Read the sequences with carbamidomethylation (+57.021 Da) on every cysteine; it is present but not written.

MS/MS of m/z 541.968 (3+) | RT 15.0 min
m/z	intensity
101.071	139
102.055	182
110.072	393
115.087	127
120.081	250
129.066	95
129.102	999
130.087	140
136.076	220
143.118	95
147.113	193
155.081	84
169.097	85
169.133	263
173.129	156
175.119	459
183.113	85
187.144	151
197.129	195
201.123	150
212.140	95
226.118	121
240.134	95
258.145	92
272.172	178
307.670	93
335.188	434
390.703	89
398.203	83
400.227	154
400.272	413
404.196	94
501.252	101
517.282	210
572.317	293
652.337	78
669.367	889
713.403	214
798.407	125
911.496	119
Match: M[Oxidation]KQLPVLEPGDKPR
Est. probability: 99%
Chemical formula: C71H122N20O21S | Calculated monoisotopic mass: 1622.8814 Da | Explained intensity: 51% | Protein match: Rab9 effector protein with kelch motifs (RABEPK, Q7Z6M1) | Protein positions: 1-14 | Measured neutral mass: 1622.882 Da
Fragment assignments: 101.071 = imm(Q) | 102.055 = imm(E) | 155.081 = PG internal | 169.133 = PV-CO internal | 175.119 = y1+ | 197.129 = PV internal | 212.140 = b2-CH4SO+ | 272.172 = y2+ | 307.670 = b5++ | 335.188 = y6++ | 390.703 = y7-H2O++ | 398.203 = PGDK internal | 404.196 = b3+ | 517.282 = b4+ | 572.317 = y5+ | 652.337 = y6-NH3+ | 669.367 = y6+ | 713.403 = b6+ | 798.407 = y7+ | 911.496 = y8+

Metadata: Organism of origin: Homo sapiens. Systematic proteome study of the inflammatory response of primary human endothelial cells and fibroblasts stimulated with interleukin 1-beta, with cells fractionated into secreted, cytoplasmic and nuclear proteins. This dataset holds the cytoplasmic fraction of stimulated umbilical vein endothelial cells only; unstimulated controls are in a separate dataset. The sample: strain: HUVEC (primary human umbilical vein endothelial cells); material: endothelial cells; treatment: interleukin 1-beta; extract: cytoplasmic fraction; method: Q Exactive, data-dependent acquisition, label-free. For digestion, trypsin was used. The fragments were produced by HCD.